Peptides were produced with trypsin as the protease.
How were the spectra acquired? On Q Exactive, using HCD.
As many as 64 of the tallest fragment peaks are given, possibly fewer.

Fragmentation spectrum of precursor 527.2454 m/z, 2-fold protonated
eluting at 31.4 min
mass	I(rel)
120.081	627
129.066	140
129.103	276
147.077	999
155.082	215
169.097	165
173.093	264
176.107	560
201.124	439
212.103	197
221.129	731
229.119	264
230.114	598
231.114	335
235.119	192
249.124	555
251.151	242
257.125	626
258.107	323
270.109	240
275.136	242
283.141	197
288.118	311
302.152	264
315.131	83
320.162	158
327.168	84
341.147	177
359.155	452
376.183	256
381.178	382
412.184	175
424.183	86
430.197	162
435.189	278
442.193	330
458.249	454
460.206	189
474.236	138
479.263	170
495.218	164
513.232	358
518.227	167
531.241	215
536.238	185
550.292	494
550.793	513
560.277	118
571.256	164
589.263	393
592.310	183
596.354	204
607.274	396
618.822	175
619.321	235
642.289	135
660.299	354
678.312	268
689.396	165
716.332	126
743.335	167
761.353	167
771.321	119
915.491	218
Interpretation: FTADTAATQGA (0.99)
Molecular formula: C44H68N12O18 | Theoretical neutral mass: 1052.4775 Da | Error: -1.1 ppm | Explained intensity: 54% | Bonds covered: 8 of 10 | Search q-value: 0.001 | Precursor neutral mass: 1052.476 Da
Peak identities:
y_2+: 147.077
y_3+: 275.136
y_4+: 376.183
b_2+: 249.124
b_3+: 320.162
b_4+: 435.189
b_5+: 536.238
b_6+: 607.274
b_7+: 678.312
y_2-H2O+: 129.066
y_3-H2O+: 257.125
y_3-NH3+: 258.107
y_4-NH3+: 359.155
y_5-NH3+: 430.197
b_2-H2O+: 231.114
b_3-H2O+: 302.152
b_5-H2O+: 518.227
b_6-H2O+: 589.263
b_7-H2O+: 660.299
b_8-H2O+: 761.353
a_2+: 221.129
internal TA-H2O: 155.082
internal TA: 173.093
internal TQ-H2O: 212.103
internal TQ: 230.114
internal TAD-H2O: 270.109
internal TAD: 288.118
Imm-F: 120.081